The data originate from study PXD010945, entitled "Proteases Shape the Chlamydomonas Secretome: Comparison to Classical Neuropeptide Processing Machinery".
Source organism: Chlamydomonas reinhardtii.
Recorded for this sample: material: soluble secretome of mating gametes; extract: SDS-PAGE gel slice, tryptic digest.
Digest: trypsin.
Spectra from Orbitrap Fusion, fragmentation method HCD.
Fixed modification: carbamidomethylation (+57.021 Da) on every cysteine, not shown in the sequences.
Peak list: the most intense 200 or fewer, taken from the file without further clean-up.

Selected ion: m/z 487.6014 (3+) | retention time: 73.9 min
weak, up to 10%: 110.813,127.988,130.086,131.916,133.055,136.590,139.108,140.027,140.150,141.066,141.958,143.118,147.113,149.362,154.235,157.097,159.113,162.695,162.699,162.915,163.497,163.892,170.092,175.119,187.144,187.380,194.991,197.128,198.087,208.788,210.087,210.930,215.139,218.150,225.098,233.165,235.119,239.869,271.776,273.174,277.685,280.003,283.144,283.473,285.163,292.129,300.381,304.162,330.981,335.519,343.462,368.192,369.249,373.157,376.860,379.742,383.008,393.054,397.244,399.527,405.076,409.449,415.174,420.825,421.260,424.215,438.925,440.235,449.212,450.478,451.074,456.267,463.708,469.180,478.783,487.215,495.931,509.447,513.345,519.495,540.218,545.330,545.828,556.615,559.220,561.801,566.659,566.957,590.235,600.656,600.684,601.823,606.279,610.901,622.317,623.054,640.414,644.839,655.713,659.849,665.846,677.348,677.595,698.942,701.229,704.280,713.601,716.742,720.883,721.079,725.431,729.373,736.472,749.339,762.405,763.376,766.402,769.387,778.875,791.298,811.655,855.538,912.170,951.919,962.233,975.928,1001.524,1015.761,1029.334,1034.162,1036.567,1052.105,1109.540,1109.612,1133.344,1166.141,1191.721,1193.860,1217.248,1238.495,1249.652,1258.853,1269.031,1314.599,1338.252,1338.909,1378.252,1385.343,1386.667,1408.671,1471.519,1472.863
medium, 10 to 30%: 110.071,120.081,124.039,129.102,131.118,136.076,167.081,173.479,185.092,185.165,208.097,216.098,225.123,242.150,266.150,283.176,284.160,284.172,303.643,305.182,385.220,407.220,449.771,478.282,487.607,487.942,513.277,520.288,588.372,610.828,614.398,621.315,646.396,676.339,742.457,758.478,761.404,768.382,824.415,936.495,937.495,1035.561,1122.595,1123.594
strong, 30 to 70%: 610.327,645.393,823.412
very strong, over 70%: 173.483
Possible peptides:
  IQPSVLFYQTHK	99%
PTMs: none
Formula: C69H105N17O18
Calculated monoisotopic mass: 1459.7823 Da
Error: +0.0 ppm
Explained intensity: 26%
Backbone bonds with an ion: 10 of 11
Source protein: USP domain-containing protein (CHLRE_12g508250v5, A0A2K3D2Q9)
Order not shown by the fragments: I1-Q2
Labelled peaks: 110.071 (imm H); 120.081 (imm F); 129.102 (y1-18); 130.086 (y1-17); 136.076 (imm Y); 147.113 (y1); 225.123 (b2-17); 242.150 (b2); 266.150 (internal PSV-18); 284.160 (internal PSV); 284.172 (y2); 368.192 (y3-17); 385.220 (y3); 397.244 (internal PSVL); 407.220 (y10^3); 513.277 (y4); 561.801 (y9^2); 610.327 (y10^2); 610.828 (y10^2 iso1); 665.846 (y11-17^2); 676.339 (y5); 677.348 (y5 iso1); 823.412 (y6); 824.415 (y6 iso1); 936.495 (y7); 937.495 (y7 iso1); 1035.561 (y8); 1036.567 (y8 iso1); 1122.595 (y9); 1123.594 (y9 iso1)